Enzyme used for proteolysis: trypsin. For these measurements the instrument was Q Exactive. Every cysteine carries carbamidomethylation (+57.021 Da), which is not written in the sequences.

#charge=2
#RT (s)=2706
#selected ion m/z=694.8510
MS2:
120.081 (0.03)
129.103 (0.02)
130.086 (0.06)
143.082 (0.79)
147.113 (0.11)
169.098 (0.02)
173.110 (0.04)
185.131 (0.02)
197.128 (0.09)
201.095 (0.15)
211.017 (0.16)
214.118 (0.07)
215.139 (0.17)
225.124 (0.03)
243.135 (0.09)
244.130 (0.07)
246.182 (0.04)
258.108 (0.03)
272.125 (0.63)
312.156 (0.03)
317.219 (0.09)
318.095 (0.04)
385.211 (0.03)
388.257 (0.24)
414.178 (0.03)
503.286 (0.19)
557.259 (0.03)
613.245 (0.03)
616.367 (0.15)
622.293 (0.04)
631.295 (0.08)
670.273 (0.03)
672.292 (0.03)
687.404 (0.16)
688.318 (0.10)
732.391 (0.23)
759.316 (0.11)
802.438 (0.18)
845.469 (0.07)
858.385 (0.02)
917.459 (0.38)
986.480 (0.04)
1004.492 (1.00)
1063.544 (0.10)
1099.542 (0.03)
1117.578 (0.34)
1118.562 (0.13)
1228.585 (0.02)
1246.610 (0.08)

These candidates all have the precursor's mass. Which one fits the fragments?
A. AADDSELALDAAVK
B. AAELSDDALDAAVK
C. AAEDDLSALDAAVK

Best fit: B

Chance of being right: 0.99
Peak labels: 147.11 -> y1, 246.18 -> y2, 317.22 -> y3, 388.26 -> y4, 503.29 -> y5, 616.37 -> y6, 687.40 -> y7, 802.44 -> y8, 917.46 -> y9, 1004.49 -> y10, 1117.58 -> y11, 1246.61 -> y12, 143.08 -> b2, 272.13 -> b3, 385.21 -> b4, 129.10 -> y1-H2O, 130.09 -> y1-NH3, 986.48 -> y10-H2O, 244.13 -> a3, 185.13 -> internal AL, 215.14 -> internal EL-CO, 225.12 -> internal EL-H2O, 243.14 -> internal EL, 258.11 -> internal DAA, 318.10 -> internal SDD
Likely co-fragmented peptide: AAALSMIPTSTGAAK [z=2] - 214.12 -> b3, 732.39 -> y8, 845.47 -> y9, 1063.54 -> y11